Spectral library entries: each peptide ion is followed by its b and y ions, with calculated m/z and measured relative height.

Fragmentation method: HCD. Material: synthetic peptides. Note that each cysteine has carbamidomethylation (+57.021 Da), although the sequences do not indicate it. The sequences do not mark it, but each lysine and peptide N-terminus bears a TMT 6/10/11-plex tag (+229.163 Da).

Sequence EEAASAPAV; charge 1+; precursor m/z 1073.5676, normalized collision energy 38
189.1234 2 y2+
286.1761 14 y3+
357.2133 2 y4+
359.2128 37 b1+
488.2554 76 b2+
559.2925 74 b3+
630.3297 84 b4+
717.3616 100 b5+
788.3987 26 b6+
885.4515 2 b7+
956.4886 2 b8+

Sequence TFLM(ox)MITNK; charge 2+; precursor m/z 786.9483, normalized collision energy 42
331.2179 72 b1+
376.2757 40 y1+
478.2863 70 b2+
490.3187 36 y2+
591.3663 100 y3+
704.4504 20 y4+
738.4058 9 b4+
835.4909 16 y5+
869.4462 4 b5+
982.5263 2 y6+

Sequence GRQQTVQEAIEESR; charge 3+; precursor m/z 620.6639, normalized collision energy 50
175.1190 75 y1+
222.1500 17 b2++
262.1510 100 y2+
286.1793 13 b3++
287.1917 16 b1+
350.2086 10 b4++
352.6823 2 y6++
391.1936 23 y3+
400.7325 21 b5++
443.2928 30 b2+
450.2667 24 b6++
514.2960 58 b7++
520.2361 17 y4+
571.3514 27 b3+
578.8173 50 b8++
614.3358 14 b9++
633.3203 11 y5+
699.4099 5 b4+
704.3574 23 y6+
800.4576 6 b5+
833.4000 11 y7+
899.5260 9 b6+
961.4585 8 y8+
1027.5846 5 b7+
1060.5270 6 y9+
1156.6272 11 b8+
1161.5746 3 y10+
1227.6643 2 b9+
1289.6332 1 y11+

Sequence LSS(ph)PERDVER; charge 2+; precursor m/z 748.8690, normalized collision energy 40
175.1190 100 y1+
304.1616 7 y2+
337.6826 3 y5++
343.2543 57 b1+
403.2299 66 y3+
430.2863 31 b2+
450.7303 8 y7++
518.2569 22 y4+
547.7577 1 b7++
597.2919 5 b8++
674.3580 9 y5+
823.3800 4 b5+
900.4534 11 y7+

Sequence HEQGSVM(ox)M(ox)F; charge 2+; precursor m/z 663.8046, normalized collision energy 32
313.1216 55 y2+
367.2291 18 b1+
384.6955 35 b5++
434.2297 51 b6++
460.1570 36 y3+
496.2717 20 b2+
507.7474 100 b7++
559.2255 6 y4+
581.2651 13 b8++
624.3303 32 b3+
681.3517 21 b4+
768.3838 76 b5+
867.4522 97 b6+
1014.4876 59 b7+

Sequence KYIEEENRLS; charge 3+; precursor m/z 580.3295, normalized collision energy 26
219.1339 5 y2+
294.2177 22 b1++
375.7494 29 b2++
432.2914 53 b3++
489.2780 53 y4+
496.8127 42 b4++
561.3340 49 b5++
618.3206 15 y5+
625.8553 100 b6++
682.8768 16 b7++
747.3632 14 y6+
876.4058 21 y7+
989.4898 7 y8+
1152.5531 7 y9+

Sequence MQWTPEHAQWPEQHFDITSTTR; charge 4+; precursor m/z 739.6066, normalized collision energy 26
175.1190 13 y1+
464.2463 11 y4+
489.2693 11 b2+
539.2698 37 y9++
565.2940 28 y5+
570.2789 56 b7++
603.2991 23 y10++
605.7975 33 b8++
606.2919 29 y15+++
651.9783 32 y16+++
669.8267 59 b9++
672.6510 44 b14+++
675.3486 24 b3+
678.3781 30 y6+
716.3468 66 y12++
721.6738 42 b15+++
727.3434 52 y18+++
760.0161 46 b16+++
761.0259 15 y19+++
762.8664 45 b10++
776.3962 52 b4+
793.4050 69 y7+
797.7108 15 b17+++
809.3864 38 y13++
873.4157 14 y14++
875.9141 34 b12++
908.9343 34 y15++
939.9434 41 b13++
940.4734 100 y8+
977.4637 18 y16++
1002.4916 22 b6+
1077.5323 11 y9+
1090.5115 21 y18++